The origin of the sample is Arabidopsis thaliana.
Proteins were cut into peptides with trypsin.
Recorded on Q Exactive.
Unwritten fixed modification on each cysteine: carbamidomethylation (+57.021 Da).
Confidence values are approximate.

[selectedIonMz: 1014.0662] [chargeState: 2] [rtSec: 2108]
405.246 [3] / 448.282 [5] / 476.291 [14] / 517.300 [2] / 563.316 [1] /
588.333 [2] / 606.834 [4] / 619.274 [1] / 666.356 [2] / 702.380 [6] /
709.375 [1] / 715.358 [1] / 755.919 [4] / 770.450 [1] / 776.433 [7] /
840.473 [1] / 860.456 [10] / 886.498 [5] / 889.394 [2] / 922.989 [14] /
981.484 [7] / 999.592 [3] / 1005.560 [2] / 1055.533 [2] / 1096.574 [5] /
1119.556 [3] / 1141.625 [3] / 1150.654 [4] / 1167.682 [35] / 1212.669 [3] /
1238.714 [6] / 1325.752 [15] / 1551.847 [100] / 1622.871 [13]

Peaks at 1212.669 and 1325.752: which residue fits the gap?
The gap comes to 113.083. The residue that fits is leucine or isoleucine (L/I), residue mass 113.084.

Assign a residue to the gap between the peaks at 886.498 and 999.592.
A difference of 113.094 is observed; it matches leucine or isoleucine (L/I), residue mass 113.084.

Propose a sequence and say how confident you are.
KLYAPESAPALALNAQIEK, very high, 99%

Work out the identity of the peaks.
b3 = 405.246, b4 = 476.291, y4 = 517.300, y5 = 588.333, b12++ = 606.834, b6 = 702.380, b15++ = 755.919, y15++ = 776.433, b8 = 860.456, y8 = 886.498, y9 = 999.592, precursor-NH3++ = 1005.560, b11 = 1141.625, y11-NH3 = 1150.654, y11 = 1167.682, b12 = 1212.669, y12 = 1238.714, b13 = 1325.752, y15 = 1551.847, y16 = 1622.871

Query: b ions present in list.
b3, b4, b6, b8, b11, b12, b13 and b15.

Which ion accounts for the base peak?
m/z 1551.847 is assigned as y15, that is, the last 15 residues (PESAPALALNAQIEK), charge 1+.

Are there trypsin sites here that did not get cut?
1, on the C-terminal side of K1.